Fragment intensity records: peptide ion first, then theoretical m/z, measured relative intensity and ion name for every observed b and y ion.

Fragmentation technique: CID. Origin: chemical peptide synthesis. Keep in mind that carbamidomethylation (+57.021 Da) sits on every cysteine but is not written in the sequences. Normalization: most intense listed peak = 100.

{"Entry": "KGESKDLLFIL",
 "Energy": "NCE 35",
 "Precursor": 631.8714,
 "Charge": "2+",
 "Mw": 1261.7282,
 "data": [[245.186, 8, "y(2)"], [315.166, 3, "b(3)"], [392.254, 2, "y(3)"], [402.198, 2, "b(4)"], [436.248, 6, "b(8)++"], [509.782, 42, "b(9)++"], [530.293, 8, "b(5)"], [566.324, 100, "b(10)++"], [618.422, 7, "y(5)"], [645.320, 13, "b(6)"], [758.404, 11, "b(7)"], [871.488, 38, "b(8)"], [948.576, 3, "y(8)"], [1018.557, 31, "b(9)"], [1131.641, 3, "b(10)"], [1134.641, 9, "y(10)"]]}

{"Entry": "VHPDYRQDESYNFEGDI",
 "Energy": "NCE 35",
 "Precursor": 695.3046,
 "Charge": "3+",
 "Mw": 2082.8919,
 "data": [[237.135, 2, "b(2)"], [247.129, 2, "y(2)"], [304.150, 3, "y(3)"], [433.193, 3, "y(4)"], [449.214, 2, "b(4)"], [506.236, 1, "b(8)++"], [570.757, 4, "b(9)++"], [580.261, 6, "y(5)"], [614.273, 4, "b(10)++"], [752.826, 12, "b(12)++"], [826.360, 37, "b(13)++"], [857.368, 1, "y(7)"], [890.882, 55, "b(14)++"], [919.392, 24, "b(15)++"], [924.390, 4, "y(15)++"], [944.400, 2, "y(8)"], [976.906, 100, "b(16)++"]]}

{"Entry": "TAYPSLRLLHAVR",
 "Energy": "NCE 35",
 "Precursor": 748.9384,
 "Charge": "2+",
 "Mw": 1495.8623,
 "data": [[274.187, 8, "y(2)"], [336.155, 4, "b(3)"], [345.224, 16, "y(3)"], [482.283, 40, "y(4)"], [489.322, 12, "y(8)++"], [520.240, 4, "b(5)"], [576.830, 40, "b(10)++"], [581.364, 52, "y(10)++"], [595.367, 32, "y(5)"], [612.348, 60, "b(11)++"], [633.324, 12, "b(6)"], [661.883, 32, "b(12)++"], [662.896, 40, "y(11)++"], [698.415, 16, "y(12)++"], [708.452, 52, "y(6)"], [789.425, 20, "b(7)"], [902.509, 8, "b(8)"], [1015.594, 44, "b(9)"], [1152.652, 20, "b(10)"], [1161.721, 12, "y(10)"], [1223.690, 20, "b(11)"], [1322.758, 100, "b(12)"]]}

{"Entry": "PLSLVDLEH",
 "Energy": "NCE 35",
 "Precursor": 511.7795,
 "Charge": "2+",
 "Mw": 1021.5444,
 "data": [[156.077, 7, "y(1)"], [211.144, 27, "b(2)"], [285.119, 3, "y(2)"], [298.176, 12, "b(3)"], [398.203, 15, "y(3)"], [406.711, 3, "y(7)++"], [411.260, 9, "b(4)"], [463.253, 1, "y(8)++"], [612.299, 29, "y(5)"], [625.356, 9, "b(6)"], [725.383, 15, "y(6)"], [738.440, 2, "b(7)"], [812.415, 100, "y(7)"], [867.482, 6, "b(8)"], [925.499, 9, "y(8)"]]}

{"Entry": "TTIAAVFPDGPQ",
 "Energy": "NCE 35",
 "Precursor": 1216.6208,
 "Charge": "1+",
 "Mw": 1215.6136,
 "data": [[513.230, 100, "y(5)"], [557.329, 3, "b(6)"], [660.299, 87, "y(6)"], [704.398, 8, "b(7)"], [759.367, 11, "y(7)"], [801.451, 1, "b(8)"], [830.404, 8, "y(8)"], [901.441, 10, "y(9)"], [916.477, 5, "b(9)"], [973.499, 19, "b(10)"], [1014.525, 4, "y(10)"], [1070.552, 4, "b(11)"]]}

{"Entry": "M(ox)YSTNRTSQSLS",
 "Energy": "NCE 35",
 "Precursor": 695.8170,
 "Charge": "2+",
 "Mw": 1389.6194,
 "data": [[219.134, 8, "y(2)"], [306.166, 8, "y(3)"], [311.106, 8, "b(2)"], [398.138, 15, "b(3)"], [434.225, 18, "y(4)"], [497.252, 10, "y(9)++"], [499.186, 10, "b(4)"], [521.257, 18, "y(5)"], [540.768, 8, "y(10)++"], [543.238, 27, "b(9)++"], [586.754, 70, "b(10)++"], [613.229, 10, "b(5)"], [622.304, 32, "y(6)"], [643.296, 100, "b(11)++"], [769.330, 22, "b(6)"], [778.405, 12, "y(7)"], [870.377, 12, "b(7)"], [892.448, 15, "y(8)"], [957.409, 12, "b(8)"], [993.496, 25, "y(9)"], [1080.528, 32, "y(10)"], [1085.468, 40, "b(9)"], [1172.500, 18, "b(10)"]]}

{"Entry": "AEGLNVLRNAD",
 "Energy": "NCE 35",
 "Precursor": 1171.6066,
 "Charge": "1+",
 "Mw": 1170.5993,
 "data": [[475.226, 1, "y(4)"], [584.304, 3, "b(6)"], [588.310, 2, "y(5)"], [687.378, 3, "y(6)"], [697.388, 2, "b(7)"], [801.421, 3, "y(7)"], [853.489, 16, "b(8)"], [914.505, 2, "y(8)"], [967.532, 13, "b(9)"], [971.527, 100, "y(9)"], [1038.569, 34, "b(10)"], [1100.569, 1, "y(10)"]]}